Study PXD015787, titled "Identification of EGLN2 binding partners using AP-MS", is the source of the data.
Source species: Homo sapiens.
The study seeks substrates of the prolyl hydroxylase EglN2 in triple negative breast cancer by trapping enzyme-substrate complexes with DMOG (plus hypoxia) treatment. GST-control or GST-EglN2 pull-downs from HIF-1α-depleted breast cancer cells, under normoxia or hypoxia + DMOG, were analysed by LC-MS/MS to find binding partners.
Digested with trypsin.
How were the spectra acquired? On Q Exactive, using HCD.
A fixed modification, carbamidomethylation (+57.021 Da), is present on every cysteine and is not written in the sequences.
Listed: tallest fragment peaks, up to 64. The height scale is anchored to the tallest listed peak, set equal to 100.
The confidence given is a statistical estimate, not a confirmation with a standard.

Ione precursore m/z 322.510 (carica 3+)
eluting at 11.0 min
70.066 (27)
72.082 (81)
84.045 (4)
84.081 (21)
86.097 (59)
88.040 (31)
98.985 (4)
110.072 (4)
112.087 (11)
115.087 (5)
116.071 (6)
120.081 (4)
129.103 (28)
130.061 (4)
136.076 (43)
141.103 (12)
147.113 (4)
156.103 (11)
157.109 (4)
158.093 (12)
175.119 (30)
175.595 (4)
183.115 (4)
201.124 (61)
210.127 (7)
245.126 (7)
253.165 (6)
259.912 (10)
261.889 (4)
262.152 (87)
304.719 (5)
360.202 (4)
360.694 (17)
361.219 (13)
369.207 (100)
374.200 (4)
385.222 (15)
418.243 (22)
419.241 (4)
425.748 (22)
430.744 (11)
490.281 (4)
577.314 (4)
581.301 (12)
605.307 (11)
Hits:
1) DIRYGVSR, 99%
Modifications: none; Formula: C41H68N14O13; Backbone bonds with an ion: 7 of 7; Protein: Glutathione S-transferase class-mu 26 kDa isozyme (P08515); Residues: 101-108; Taxon: Schistosoma japonicum; Measured neutral mass: 964.508 Da; Termini: one end was not made by the enzyme; Residues the ladder does not order: none
Matched peaks:
imm(V): 72.082
imm(L/I): 86.097
a1: 88.040
imm(R-NH3): 112.087
imm(Y): 136.076
y1-H2O: 157.109
y1-NH3: 158.093
y1: 175.119
a2: 201.124
y2-NH3: 245.126
y2: 262.152
y6-H2O(2+): 360.202
y6-NH3(2+): 360.694
y3: 361.219
y6(2+): 369.207
b3: 385.222
y4: 418.243
y7(2+): 425.748
internal IRYG: 490.281
a5: 577.314
y5: 581.301
b5: 605.307